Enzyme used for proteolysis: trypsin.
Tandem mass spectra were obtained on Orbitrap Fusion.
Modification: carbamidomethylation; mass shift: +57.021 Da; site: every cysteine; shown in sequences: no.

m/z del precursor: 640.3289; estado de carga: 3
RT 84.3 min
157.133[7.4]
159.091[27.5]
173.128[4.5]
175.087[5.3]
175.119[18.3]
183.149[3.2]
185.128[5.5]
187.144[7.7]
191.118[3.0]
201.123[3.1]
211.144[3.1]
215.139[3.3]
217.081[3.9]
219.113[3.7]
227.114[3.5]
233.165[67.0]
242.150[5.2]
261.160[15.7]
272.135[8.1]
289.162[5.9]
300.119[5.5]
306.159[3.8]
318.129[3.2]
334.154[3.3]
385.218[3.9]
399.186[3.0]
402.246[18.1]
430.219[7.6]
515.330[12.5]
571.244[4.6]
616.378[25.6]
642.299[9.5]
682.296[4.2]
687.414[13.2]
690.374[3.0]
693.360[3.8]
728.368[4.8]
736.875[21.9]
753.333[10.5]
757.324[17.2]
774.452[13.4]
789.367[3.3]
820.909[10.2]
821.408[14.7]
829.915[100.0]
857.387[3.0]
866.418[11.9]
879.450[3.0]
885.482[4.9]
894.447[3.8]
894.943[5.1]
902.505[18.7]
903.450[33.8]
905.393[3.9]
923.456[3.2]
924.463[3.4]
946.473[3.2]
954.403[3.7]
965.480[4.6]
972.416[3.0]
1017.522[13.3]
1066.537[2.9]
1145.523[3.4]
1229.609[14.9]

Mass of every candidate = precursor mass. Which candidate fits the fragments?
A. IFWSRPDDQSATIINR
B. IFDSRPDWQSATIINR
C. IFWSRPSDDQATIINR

Answer: A

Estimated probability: 0.99
Peak annotations: 159.091 -> immonium W; 175.119 -> y1+; 187.144 -> int. TI-CO; 215.139 -> int. TI; 233.165 -> a2+; 261.160 -> b2+; 272.135 -> y2-NH3+; 289.162 -> y2+; 306.159 -> int. FW-CO; 334.154 -> int. FW; 385.218 -> y3-NH3+; 402.246 -> y3+; 430.219 -> int. WSR; 515.330 -> y4+; 616.378 -> y5+; 687.414 -> y6+; 690.374 -> b5+; 693.360 -> y12++; 728.368 -> y13-NH3++; 736.875 -> y13++; 774.452 -> y7+; 820.909 -> y14-H2O++; 821.408 -> y14-NH3++; 829.915 -> y14++; 885.482 -> y8-NH3+; 894.447 -> y15-H2O++; 894.943 -> y15-NH3++; 902.505 -> y8+; 903.450 -> y15++; 1017.522 -> y9+; 1229.609 -> y11+